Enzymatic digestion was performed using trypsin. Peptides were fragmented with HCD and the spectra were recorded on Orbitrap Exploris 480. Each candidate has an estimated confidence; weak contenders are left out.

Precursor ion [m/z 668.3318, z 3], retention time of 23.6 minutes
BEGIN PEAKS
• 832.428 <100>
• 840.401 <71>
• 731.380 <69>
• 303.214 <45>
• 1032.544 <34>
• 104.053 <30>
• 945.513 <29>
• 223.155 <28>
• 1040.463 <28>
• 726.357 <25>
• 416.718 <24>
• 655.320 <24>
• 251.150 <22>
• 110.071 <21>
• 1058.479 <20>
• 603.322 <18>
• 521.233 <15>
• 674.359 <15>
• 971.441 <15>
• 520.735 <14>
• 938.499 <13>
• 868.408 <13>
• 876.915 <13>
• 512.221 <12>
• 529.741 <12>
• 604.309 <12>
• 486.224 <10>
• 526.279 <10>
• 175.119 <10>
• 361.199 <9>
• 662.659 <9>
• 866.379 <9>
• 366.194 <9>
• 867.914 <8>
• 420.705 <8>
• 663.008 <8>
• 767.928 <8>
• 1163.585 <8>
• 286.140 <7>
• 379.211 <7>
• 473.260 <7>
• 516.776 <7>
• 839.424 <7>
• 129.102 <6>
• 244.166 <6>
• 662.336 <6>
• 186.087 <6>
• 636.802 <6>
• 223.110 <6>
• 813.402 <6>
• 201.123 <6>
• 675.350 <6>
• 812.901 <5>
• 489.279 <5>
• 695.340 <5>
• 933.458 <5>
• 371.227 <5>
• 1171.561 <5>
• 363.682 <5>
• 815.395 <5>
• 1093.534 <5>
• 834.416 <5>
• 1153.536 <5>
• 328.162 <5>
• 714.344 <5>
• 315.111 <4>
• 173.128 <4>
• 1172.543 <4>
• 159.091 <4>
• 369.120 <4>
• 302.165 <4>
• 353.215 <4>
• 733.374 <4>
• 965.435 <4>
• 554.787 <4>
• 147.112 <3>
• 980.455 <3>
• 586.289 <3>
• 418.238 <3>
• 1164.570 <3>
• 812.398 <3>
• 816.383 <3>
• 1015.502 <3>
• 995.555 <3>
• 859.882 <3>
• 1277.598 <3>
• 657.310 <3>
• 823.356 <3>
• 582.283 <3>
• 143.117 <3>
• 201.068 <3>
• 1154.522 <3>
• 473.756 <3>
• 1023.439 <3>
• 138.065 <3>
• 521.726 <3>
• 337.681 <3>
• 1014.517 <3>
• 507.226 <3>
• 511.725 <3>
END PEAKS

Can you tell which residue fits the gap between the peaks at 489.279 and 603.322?
The match is asparagine (N): gap 114.043, residue mass 114.043.

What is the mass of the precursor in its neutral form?
Taking the proton mass 1.00728 off the m/z and then multiplying by 3 gives 2001.974 Da.

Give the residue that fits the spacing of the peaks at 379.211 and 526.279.
Gap: 147.068 | Match: phenylalanine (F) | Residue mass: 147.068

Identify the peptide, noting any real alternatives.
HIQFEANMSLTGANADKR 99%

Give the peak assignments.
104.053 (imm. M), 110.071 (imm. H), 173.128 (internal SL-CO), 175.119 (y1), 186.087 (internal AN), 201.123 (internal SL), 223.155 (a2), 251.150 (b2), 302.165 (y5^2), 303.214 (y2), 328.162 (b5^2), 337.681 (y6^2), 361.199 (b3-H2O), 363.682 (b6^2), 366.194 (y7^2), 379.211 (b3), 416.718 (y8^2), 418.238 (y3), 420.705 (b7^2), 473.260 (y9^2), 486.224 (b8^2), 489.279 (y4), 516.776 (y10^2), 520.735 (b9-H2O^2), 521.233 (b9-H2O^2 isotope), 526.279 (b4), 529.741 (b9^2), 603.322 (y5), 636.802 (b11^2), 655.320 (b5), 662.659 (prec-NH3^3), 674.359 (y6), 726.357 (b6), 731.380 (y7), 815.395 (y8-NH3), 832.428 (y8), 840.401 (b7), 867.914 (y16-H2O^2), 868.408 (y16-NH3^2), 876.915 (y16^2), 933.458 (y17^2), 945.513 (y9), 971.441 (b8), 1032.544 (y10), 1040.463 (b9-H2O), 1058.479 (b9), 1154.522 (b10-NH3), 1163.585 (y11), 1171.561 (b10)

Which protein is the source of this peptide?
4Fe-4S ferredoxin iron-sulfur binding domain-containing protein (Celly_1857, F0RCI3, Cellulophaga lytica), residues 281 to 298.

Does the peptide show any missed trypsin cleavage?
1, located after K17.

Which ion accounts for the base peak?
The ion y8 gives the peak at m/z 832.428; it corresponds to the last 8 residues (TGANADKR), charge 1+.